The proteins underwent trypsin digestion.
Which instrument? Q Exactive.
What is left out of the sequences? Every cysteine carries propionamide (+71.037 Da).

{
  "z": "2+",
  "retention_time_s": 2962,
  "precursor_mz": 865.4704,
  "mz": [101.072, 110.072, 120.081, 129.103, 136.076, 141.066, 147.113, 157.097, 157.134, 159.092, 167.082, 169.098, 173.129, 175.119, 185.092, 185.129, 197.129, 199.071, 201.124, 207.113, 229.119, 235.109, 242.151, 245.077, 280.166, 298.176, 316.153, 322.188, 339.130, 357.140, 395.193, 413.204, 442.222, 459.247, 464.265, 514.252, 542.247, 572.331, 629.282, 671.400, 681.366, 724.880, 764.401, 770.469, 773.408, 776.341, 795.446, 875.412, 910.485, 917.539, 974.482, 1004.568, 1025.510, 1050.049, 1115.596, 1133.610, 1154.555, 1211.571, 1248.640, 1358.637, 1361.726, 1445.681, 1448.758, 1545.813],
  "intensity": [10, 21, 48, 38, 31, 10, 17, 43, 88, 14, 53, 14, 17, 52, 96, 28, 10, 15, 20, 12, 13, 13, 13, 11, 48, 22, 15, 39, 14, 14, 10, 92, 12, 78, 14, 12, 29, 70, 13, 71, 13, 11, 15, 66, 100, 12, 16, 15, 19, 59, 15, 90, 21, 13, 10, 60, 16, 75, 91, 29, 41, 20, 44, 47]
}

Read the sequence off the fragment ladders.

The precursor m/z of 865.4704 at charge 2+ translates to a neutral mass of 1728.926 Da.

Beginning at water plus a proton (19.018), read the y ions from the C-terminus:
y1 175.119: +156.101 = R
y2 322.188: +147.069 = F
y3 459.247: +137.059 = H
y4 572.331: +113.084 = L/I
y5 671.400: +99.069 = V
y6 770.469: +99.069 = V
y7 917.539: +147.070 = F
y8 1004.568: +87.029 = S
y9 1133.610: +129.042 = E
y10 1248.640: +115.030 = D
y11 1361.726: +113.086 = L/I
y12 1448.758: +87.032 = S
y13 1545.813: +97.055 = P
Beyond the last y ion, up to the whole peptide (MH+): 184.12 = a gap (could be A + L/I, in either order)

Partial sequence: {184.12}PSLDESFVVLHFR. L stands for leucine or isoleucine, which have the same mass.

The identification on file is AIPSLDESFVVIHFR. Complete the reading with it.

AI weighs 184.121, for the gap of 184.12.
The peptide's calculated mass is 1728.920 Da.

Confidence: 99%
Labelled peaks: y1 (175.119), y2 (322.188), y3 (459.247), y4 (572.331), y5 (671.400), y6 (770.469), y7 (917.539), y8 (1004.568), y9 (1133.610), y10 (1248.640), y11 (1361.726), y11++ (681.366), y12 (1448.758), y12++ (724.880), y13 (1545.813), y13++ (773.408), b2 (185.129), y3-NH3 (442.222), y9-H2O (1115.596), y13-H2O++ (764.401), a2 (157.134), internal PS-CO (157.097), internal PS-H2O (167.082), internal SL-CO (173.129), internal PS (185.092), internal SL (201.124), internal SF-CO (207.113), internal LD (229.119), internal SF (235.109), internal DE (245.077), internal IPS-H2O (280.166), internal IPS (298.176), internal SLD (316.153), internal PSLD (413.204), internal PSLDE (542.247), internal PSLDES (629.282), imm H (110.072), imm F (120.081)